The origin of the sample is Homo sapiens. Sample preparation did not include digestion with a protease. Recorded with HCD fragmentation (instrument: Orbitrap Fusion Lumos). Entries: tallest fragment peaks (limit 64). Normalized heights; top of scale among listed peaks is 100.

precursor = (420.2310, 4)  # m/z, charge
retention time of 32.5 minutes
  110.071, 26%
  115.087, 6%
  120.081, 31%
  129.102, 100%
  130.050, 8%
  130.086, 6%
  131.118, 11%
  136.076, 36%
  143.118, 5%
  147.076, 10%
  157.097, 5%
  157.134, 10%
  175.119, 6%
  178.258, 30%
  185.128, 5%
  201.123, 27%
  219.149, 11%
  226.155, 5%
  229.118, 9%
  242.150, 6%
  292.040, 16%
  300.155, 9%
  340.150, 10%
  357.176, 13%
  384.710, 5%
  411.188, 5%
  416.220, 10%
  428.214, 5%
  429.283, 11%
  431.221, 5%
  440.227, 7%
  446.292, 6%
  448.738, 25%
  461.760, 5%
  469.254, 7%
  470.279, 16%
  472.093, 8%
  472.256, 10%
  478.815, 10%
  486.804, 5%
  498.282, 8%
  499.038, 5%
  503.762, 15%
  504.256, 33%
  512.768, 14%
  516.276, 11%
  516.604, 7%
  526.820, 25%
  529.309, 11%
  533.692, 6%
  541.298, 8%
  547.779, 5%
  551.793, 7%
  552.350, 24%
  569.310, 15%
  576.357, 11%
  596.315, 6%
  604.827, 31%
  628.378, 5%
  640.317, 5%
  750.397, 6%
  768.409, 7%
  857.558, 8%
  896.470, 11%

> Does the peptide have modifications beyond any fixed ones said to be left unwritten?
No, none.

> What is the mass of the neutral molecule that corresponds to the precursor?
With 1.00728 as the proton mass, (m/z − 1.00728) × 4 = 1676.895 Da.

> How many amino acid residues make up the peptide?
The peptide has 15 residues.

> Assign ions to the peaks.
y1 +Q: 147.076
y5: 640.317
y6 +K: 768.409
y6^2: 384.710
y8 +GA: 896.470
y8^2: 448.738
y9^2 +Q: 512.768
y10^2 +L: 569.310
y11^2 +A: 604.827
b2 +LQ: 242.150
b3 +D: 357.176
b5 +LA: 541.298
y1-NH3: 130.050
y6-H2O: 750.397
y8-NH3^2: 440.227
y9-H2O^2: 503.762
y9-NH3^2: 504.256
y11-NH3^2: 596.315
b3-NH3: 340.150
int. DLA: 300.155
int. QDLA: 428.214
imm H: 110.071

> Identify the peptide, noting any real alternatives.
{"LQDLALQGAKERAHQ": 0.99}

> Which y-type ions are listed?
y1, y5, y6, y8, y9, y10 and y11.